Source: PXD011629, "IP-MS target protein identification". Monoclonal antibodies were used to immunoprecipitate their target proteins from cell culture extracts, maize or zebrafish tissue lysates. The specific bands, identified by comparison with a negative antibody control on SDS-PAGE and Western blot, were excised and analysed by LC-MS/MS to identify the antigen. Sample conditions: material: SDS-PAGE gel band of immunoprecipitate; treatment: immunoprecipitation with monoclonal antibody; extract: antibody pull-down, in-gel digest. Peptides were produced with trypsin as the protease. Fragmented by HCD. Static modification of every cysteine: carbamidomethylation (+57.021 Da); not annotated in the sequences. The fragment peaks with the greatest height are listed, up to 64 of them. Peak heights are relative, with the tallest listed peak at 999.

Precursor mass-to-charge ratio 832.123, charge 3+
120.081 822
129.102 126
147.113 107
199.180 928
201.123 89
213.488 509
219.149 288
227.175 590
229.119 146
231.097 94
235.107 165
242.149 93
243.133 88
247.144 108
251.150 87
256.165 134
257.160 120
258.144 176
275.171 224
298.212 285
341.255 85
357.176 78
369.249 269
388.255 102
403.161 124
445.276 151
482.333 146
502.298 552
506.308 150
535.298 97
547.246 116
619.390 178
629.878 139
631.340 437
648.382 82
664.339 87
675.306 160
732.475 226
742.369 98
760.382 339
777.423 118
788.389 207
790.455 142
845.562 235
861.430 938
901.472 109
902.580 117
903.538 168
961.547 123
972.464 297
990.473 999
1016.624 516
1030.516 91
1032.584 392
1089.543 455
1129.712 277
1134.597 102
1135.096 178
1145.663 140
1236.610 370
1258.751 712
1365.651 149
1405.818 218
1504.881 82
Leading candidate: ILAAILHLGNIEFVETEEGGLQK
Match probability: 99%
Alternatives: none
Modifications: none
Cleavages seen: 20 of 22
From protein: Unconventional myosin-Ig (MYO1G, B0I1T2)
Precursor neutral mass: 2493.347 Da
Residues whose order the peaks leave open: L6-H7
Annotated peaks:
120.081 822 immonium F
129.102 126 y1-H2O
147.113 107 y1
199.180 928 a2
201.123 89 internal VE-CO
213.488 509 unassigned
219.149 288 internal FV-CO
227.175 590 b2
229.119 146 internal VE
231.097 94 internal ET
235.107 165 unassigned
242.149 93 internal LQ
243.133 88 internal IE
247.144 108 internal FV
251.150 87 internal LH
256.165 134 internal LAA
257.160 120 y2-H2O
258.144 176 y2-NH3
275.171 224 y2
298.212 285 b3
341.255 85 a4
357.176 78 internal NIE
369.249 269 b4
388.255 102 y3
403.161 124 unassigned
445.276 151 y4
482.333 146 b5
502.298 552 y5
506.308 150 unassigned
535.298 97 unassigned
547.246 116 unassigned
619.390 178 unassigned
629.878 139 b12^2
631.340 437 y6
648.382 82 unassigned
664.339 87 unassigned
675.306 160 unassigned
732.475 226 b7
742.369 98 y7-H2O
760.382 339 y7
777.423 118 unassigned
788.389 207 unassigned
790.455 142 unassigned
845.562 235 b8
861.430 938 y8
901.472 109 unassigned
902.580 117 b9
903.538 168 unassigned
961.547 123 unassigned
972.464 297 y9-H2O
990.473 999 y9
1016.624 516 b10
1030.516 91 unassigned
1032.584 392 unassigned
1089.543 455 y10
1129.712 277 b11
1134.597 102 y21^2
1135.096 178 y21^2 13C
1145.663 140 unassigned
1236.610 370 y11
1258.751 712 b12
1365.651 149 y12
1405.818 218 b13
1504.881 82 b14
Looks chimeric with: DFSALESQLQDTQELLQEENR (3+), giving y4 547.25, y5 675.31, y6 788.39, y7 901.47, y8 1030.52